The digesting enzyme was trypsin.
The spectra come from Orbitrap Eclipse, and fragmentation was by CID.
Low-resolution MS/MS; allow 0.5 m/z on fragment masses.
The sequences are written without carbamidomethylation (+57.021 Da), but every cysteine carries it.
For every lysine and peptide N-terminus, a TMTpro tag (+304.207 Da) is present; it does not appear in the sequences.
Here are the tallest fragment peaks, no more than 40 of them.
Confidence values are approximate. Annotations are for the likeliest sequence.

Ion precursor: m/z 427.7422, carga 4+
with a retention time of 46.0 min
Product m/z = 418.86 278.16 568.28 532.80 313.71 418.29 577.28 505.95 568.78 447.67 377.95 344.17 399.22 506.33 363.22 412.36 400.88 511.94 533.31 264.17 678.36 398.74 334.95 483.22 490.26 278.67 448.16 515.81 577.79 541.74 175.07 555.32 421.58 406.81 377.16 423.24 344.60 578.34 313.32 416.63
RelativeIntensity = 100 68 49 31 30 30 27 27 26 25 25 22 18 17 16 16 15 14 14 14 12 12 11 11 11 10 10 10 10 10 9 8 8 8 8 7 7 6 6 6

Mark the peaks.
175.07 y1
377.16 y3
490.26 y4
678.36 y6
541.74 y10 2+
577.79 y11 2+
418.29 b1
555.32 b2
278.16 b2 2+
313.71 b3 2+
363.22 b4 2+
398.74 b5 2+
515.81 b7 2+
532.80 y10-H2O 2+
568.28 y11-H2O 2+
447.67 b6 2+ or y8-H2O 2+
423.24 p-H2O 4+

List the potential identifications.
1. LHAVAPHTSISDR (very high, 99%)

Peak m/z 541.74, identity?
The ion y10 2+ accounts for m/z 541.74: the last 10 residues (VAPHTSISDR), charge 2+.